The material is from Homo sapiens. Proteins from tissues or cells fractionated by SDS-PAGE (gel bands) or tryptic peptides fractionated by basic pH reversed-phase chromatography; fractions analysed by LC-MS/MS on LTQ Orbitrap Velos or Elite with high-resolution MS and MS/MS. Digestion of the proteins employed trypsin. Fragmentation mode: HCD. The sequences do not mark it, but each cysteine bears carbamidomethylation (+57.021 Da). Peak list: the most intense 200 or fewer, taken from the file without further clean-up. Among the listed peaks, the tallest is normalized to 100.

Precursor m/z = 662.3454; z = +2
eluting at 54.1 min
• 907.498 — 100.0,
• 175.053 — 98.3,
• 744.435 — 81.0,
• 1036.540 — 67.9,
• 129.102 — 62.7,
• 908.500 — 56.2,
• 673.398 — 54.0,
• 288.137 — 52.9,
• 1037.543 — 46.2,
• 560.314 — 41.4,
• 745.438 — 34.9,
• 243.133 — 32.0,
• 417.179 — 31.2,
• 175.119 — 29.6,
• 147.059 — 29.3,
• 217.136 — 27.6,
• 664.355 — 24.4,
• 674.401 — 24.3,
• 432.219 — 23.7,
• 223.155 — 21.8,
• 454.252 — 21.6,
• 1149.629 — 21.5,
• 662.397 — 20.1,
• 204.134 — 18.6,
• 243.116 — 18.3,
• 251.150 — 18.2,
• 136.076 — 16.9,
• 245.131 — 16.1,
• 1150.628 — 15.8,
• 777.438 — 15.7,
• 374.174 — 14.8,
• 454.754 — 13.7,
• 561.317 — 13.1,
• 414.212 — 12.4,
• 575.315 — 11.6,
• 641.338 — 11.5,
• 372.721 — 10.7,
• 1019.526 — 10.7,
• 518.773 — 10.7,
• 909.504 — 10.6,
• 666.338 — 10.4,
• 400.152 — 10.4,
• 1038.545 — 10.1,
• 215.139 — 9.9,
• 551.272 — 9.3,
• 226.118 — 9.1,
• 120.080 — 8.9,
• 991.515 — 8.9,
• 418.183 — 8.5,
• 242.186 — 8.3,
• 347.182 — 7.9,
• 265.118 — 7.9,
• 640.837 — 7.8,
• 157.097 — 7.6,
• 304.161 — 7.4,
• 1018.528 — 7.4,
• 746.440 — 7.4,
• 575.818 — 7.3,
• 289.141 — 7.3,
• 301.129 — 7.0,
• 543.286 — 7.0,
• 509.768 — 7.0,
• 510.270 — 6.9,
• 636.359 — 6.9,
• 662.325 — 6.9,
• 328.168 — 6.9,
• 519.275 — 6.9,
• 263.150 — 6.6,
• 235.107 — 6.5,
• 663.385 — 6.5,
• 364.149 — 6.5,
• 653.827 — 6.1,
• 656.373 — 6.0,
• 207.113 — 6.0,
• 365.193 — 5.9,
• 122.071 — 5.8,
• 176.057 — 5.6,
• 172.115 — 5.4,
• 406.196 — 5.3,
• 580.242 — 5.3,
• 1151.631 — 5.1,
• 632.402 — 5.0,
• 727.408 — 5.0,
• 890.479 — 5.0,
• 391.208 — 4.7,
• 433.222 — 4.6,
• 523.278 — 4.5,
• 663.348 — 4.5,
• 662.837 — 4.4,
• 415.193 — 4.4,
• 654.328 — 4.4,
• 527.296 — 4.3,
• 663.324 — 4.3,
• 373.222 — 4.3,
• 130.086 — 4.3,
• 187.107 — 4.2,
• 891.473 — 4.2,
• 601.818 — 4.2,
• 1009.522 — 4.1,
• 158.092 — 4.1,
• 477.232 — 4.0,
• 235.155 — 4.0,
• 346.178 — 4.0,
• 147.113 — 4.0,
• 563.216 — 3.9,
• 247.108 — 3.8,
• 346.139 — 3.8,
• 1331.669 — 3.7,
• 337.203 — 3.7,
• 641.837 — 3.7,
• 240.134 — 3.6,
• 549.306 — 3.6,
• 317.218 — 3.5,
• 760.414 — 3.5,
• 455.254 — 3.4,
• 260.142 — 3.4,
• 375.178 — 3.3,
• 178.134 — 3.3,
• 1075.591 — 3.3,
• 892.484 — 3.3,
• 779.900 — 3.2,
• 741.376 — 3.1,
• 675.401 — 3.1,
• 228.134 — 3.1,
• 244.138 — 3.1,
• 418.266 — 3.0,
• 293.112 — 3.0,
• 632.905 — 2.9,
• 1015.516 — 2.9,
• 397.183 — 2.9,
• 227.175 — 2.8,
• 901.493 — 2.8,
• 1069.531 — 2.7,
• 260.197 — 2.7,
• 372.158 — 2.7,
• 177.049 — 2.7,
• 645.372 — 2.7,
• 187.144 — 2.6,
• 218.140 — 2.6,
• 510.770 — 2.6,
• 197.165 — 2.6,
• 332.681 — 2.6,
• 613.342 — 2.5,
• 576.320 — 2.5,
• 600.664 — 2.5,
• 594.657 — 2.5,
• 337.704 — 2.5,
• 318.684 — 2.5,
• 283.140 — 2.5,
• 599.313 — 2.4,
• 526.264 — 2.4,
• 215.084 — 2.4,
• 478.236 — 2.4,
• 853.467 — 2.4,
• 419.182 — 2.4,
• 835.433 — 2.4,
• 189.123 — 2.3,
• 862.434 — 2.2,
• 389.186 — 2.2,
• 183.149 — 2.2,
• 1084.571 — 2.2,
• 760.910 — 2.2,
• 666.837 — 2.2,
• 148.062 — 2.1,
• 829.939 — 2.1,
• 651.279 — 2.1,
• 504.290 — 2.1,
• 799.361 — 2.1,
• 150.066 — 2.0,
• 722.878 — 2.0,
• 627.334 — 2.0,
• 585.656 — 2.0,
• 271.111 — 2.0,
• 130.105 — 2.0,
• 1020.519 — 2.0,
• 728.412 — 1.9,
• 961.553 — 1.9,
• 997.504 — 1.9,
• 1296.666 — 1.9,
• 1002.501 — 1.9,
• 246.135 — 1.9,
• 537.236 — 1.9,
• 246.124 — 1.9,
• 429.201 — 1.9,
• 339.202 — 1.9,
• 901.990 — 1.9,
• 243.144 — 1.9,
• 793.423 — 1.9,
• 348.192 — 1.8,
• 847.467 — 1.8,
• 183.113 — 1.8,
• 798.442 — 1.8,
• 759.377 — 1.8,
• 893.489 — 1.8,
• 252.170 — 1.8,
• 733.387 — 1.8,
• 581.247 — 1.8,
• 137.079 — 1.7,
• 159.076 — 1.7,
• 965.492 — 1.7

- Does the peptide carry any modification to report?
  Yes. On the peptide: carbamylation on the N-terminus.

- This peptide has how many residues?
  It has 10 residues.

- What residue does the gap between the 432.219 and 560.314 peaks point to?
  That is a gap of 128.095, so it matches lysine (K) (residue mass 128.095).

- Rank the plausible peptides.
  1) [Carbamyl]-MLEYALKQER (prob. 90%)

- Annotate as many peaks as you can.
  Y immonium at 136.076 | Y immonium+i at 137.079 | a1 at 147.059 | a1+i at 148.062 | y1-17 at 158.092 | b1 at 175.053 | y1 at 175.119 | b1+i at 176.057 | internal YA-28 at 207.113 | internal LE-28 at 215.139 | internal YA at 235.107 | internal LK at 242.186 | internal LE at 243.133 | internal LE+i at 244.138 | a2 at 260.142 | internal EY-28 at 265.118 | b2 at 288.137 | b2+i at 289.141 | internal EY at 293.112 | y2 at 304.161 | y5(2+) at 337.203 | y5(2+)+i at 337.704 | internal EYA-18 at 346.139 | internal YAL at 348.192 | internal EYA at 364.149 | y6(2+) at 372.721 | y6(2+)+i at 373.222 | a3 at 389.186 | internal LEY at 406.196 | y3-18 at 414.212 | y3-17 at 415.193 | b3 at 417.179 | b3+i at 418.183 | y3 at 432.219 | y3+i at 433.222 | y7(2+) at 454.252 | y7(2+)+i at 454.754 | y7(2+)+2i at 455.254 | internal LEYA at 477.232 | internal LEYA+i at 478.236 | y8-18(2+) at 509.768 | y8-18(2+)+i at 510.270 | y8-18(2+)+2i at 510.770 | y8(2+) at 518.773 | y8(2+)+i at 519.275 | y4-17 at 543.286 | y4 at 560.314 | y4+i at 561.317 | y9(2+) at 575.315 | y9(2+)+i at 575.818 | y9(2+)+2i at 576.320 | b4 at 580.242 | b4+i at 581.247 | b5 at 651.279 | prec-17(2+) at 653.827 | prec-17(2+)+i at 654.328 | y5-17 at 656.373 | y5 at 673.398 | y5+i at 674.401 | y5+2i at 675.401 | y6-17 at 727.408 | y6-17+i at 728.412 | y6 at 744.435 | y6+i at 745.438 | y6+2i at 746.440 | y7-17 at 890.479 | y7 at 907.498 | y7+i at 908.500 | y7+2i at 909.504 | b8-18 at 1002.501 | y8-18 at 1018.528 | y8 at 1036.540 | y8+i at 1037.543 | y8+2i at 1038.545 | y9 at 1149.629 | y9+i at 1150.628 | y9+2i at 1151.631

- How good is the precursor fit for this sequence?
  Compared with the calculated m/z (662.3399), the error amounts to +8.3 ppm.

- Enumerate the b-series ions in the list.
  b1, b2, b3, b4 and b5.

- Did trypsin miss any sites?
  1 in total, after K7.